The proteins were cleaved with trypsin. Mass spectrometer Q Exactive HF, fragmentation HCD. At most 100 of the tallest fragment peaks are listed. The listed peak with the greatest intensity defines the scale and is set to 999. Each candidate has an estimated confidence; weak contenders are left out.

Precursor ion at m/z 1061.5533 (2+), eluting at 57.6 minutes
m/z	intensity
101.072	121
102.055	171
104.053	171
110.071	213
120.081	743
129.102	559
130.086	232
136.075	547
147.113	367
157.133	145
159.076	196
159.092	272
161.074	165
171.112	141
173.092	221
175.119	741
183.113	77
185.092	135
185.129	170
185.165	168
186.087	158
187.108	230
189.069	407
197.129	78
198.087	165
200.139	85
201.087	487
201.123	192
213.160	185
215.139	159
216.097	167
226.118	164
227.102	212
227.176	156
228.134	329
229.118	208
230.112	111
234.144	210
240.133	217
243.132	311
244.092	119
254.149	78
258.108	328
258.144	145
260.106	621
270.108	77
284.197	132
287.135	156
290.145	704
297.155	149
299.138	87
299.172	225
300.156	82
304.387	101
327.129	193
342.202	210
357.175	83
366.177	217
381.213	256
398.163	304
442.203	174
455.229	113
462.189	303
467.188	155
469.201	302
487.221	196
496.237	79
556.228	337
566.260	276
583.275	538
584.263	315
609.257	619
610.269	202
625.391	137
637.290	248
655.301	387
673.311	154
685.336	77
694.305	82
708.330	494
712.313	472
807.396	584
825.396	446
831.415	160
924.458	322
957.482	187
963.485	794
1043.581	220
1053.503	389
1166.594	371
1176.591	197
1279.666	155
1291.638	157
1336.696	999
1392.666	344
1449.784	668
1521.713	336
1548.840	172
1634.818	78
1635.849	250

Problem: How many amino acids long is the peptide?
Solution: 21 amino acid residues.

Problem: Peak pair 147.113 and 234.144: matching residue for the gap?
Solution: The gap equals 87.031 and corresponds to serine (S), which has a residue mass of 87.032.

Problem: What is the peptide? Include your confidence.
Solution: AEGAGSSIIGLLEVIESDFSK
Chance of being right: 0.99

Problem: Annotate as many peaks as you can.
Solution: 102.055 (Imm-E), 120.081 (Imm-F), 129.102 (y1-H2O), 130.086 (y1-NH3), 147.113 (y1), 173.092 (a2), 186.087 (int. GAG), 198.087 (int. AGS-H2O), 201.087 (b2), 216.097 (int. AGS), 230.112 (a3), 234.144 (y2), 258.108 (b3), 284.197 (int. IIG), 342.202 (int. LEV), 381.213 (y3), 496.237 (y4), 583.275 (y5), 655.301 (b8-H2O), 673.311 (b8), 694.305 (y6-H2O), 712.313 (y6), 807.396 (y7-H2O), 825.396 (y7), 924.458 (y8), 1053.503 (y9), 1166.594 (y10), 1279.666 (y11), 1336.696 (y12), 1449.784 (y13)

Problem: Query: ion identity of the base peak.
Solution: The ion at m/z 1336.696 is y12, corresponding to the last 12 residues (GLLEVIESDFSK), charge 1+.